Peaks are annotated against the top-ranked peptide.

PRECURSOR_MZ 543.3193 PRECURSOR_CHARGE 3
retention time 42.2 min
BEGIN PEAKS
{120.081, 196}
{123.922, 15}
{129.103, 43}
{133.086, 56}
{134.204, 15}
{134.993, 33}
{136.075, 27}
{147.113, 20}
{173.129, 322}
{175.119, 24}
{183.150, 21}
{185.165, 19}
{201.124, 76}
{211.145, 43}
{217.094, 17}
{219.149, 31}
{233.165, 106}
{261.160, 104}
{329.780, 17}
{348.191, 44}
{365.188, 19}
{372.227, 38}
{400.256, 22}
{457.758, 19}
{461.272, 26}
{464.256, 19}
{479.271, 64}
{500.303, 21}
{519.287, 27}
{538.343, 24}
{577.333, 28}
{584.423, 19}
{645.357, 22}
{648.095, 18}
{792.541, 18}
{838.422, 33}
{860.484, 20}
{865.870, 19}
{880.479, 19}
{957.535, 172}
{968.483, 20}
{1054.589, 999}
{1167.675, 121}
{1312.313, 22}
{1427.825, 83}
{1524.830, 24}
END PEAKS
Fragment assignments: 175.119 = y1 +R | 645.357 = y5 | 860.484 = y7 +SK | 957.535 = y8 +P | 479.271 = y8++ | 1054.589 = y9 +P | 1167.675 = y10 +L | 1427.825 = y12 +FI | 201.124 = b2 +SI | 348.191 = b3 +F | 461.272 = b4 +I | 519.287 = y9-NH3++ | 173.129 = a2 | 183.150 = LP-CO internal | 211.145 = LP internal | 233.165 = IF-CO internal | 261.160 = IF internal | 120.081 = imm. F
Rank 1: SIFILPPSKIELDR
Estimated probability: 0.99
Modifications: none
Theoretical neutral mass: 1626.9345 Da
Explained intensity: 79%
Bonds covered: 8 of 13
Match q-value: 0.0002
Observed mass: 1626.936 Da
Residues whose order the peaks leave open: S1-I2, S8-K9, I10-D13

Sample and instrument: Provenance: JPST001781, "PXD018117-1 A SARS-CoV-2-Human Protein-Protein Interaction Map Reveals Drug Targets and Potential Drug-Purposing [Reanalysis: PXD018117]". Tagged SARS-CoV-2 proteins expressed in human cells, affinity purified with interacting host proteins, digested and analysed by LC-MS/MS on a Q Exactive Plus; results processed with MaxQuant. Peptides were produced with trypsin as the protease. The measurements were made on Q Exactive Plus.